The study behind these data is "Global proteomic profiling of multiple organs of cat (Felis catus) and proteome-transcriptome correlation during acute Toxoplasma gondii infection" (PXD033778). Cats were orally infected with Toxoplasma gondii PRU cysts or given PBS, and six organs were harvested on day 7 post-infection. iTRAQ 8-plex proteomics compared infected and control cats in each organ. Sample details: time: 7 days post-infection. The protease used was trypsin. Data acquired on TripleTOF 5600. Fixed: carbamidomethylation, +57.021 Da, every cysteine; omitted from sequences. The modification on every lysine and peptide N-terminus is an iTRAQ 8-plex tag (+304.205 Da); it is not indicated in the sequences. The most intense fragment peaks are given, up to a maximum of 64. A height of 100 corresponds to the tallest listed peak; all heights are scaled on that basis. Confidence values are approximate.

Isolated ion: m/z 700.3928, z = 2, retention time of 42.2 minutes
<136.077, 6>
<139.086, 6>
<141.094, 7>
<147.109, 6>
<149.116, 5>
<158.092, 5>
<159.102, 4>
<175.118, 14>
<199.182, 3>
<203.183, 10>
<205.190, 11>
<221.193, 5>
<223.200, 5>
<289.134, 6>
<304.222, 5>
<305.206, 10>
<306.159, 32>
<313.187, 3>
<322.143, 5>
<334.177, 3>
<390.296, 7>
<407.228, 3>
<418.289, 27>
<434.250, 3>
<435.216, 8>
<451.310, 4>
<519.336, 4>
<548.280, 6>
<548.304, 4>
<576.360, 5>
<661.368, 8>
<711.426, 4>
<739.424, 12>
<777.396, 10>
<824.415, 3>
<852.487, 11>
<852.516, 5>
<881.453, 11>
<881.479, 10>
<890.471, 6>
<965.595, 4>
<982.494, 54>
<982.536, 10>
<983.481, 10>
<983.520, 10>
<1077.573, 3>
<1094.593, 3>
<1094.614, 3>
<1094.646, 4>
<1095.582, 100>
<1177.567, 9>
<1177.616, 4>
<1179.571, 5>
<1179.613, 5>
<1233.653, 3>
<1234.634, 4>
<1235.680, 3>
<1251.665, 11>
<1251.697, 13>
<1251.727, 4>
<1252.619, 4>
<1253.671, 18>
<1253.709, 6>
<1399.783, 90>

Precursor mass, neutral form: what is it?
1398.771 Da, the result of (m/z minus 1.00728) times 2.

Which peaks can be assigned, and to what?
175.118 y1; 306.159 y2; 548.280 y4; 661.368 y5; 881.453 y7; 982.494 y8; 418.289 b1; 519.336 b2; 576.360 b3; 739.424 b4; 852.516 b5; 965.595 b6; 1094.646 b7; 158.092 y1-17; 289.134 y2-17; 390.296 a1; 1399.783 precursor; 334.177 GYL internal; 136.077 Imm-Y

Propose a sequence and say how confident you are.
ITGYLLEMR
Chance of being right: 0.99

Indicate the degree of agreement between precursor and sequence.
Theoretical m/z = 700.3997, thus error = -9.8 ppm.

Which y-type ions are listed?
y1, y2, y4, y5, y7 and y8.

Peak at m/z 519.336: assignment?
m/z 519.336 is assigned as b2, that is, the first 2 residues (IT), charge 1+.